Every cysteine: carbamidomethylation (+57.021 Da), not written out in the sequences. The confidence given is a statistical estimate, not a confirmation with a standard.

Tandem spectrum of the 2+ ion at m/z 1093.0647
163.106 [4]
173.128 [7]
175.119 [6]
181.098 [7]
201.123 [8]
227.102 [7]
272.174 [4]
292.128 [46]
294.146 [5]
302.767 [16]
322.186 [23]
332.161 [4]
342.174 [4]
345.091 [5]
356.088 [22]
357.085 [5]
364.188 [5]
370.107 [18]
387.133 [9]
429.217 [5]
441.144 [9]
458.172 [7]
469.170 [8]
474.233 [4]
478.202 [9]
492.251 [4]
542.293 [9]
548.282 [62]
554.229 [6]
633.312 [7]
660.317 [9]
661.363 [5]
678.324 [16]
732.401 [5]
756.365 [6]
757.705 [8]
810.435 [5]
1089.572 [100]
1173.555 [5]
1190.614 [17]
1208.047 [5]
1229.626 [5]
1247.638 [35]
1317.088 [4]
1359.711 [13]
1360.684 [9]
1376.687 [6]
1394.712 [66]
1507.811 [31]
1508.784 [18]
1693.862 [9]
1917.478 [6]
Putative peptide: SIYQWIFGTPPYAIPEFR
Estimated confidence: 0.99
Mods: none
Molecular formula: C108H149N23O26
Precursor mass error: +4.8 ppm
Cleavages seen: 13 of 17
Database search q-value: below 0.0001
Protein match: GH04238p (Dmel\CG5597, Q9W1H6)
Protein's organism: Drosophila melanogaster
Neutral mass: 2184.115 Da
Ion assignments:
173.128,a2
175.119,y1
201.123,b2
227.102,int. PE
292.128,int. YQ
322.186,y2
332.161,int. PYA
364.188,b3
474.233,b4-18
492.251,b4
542.293,int. PPYAI
548.282,y4
660.317,b5-18
661.363,y5
678.324,b5
732.401,y6
1089.572,y9
1190.614,y10
1229.626,y11-18
1247.638,y11
1376.687,y12-18
1394.712,y12
1507.811,y13
1693.862,y14

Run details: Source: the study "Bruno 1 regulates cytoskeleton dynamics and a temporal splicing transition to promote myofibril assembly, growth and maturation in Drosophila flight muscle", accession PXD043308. The sample analysed here came from Drosophila melanogaster. Conditions of this sample: material: flight muscle. Proteolysis was carried out with trypsin. Setup: Q Exactive HF, HCD.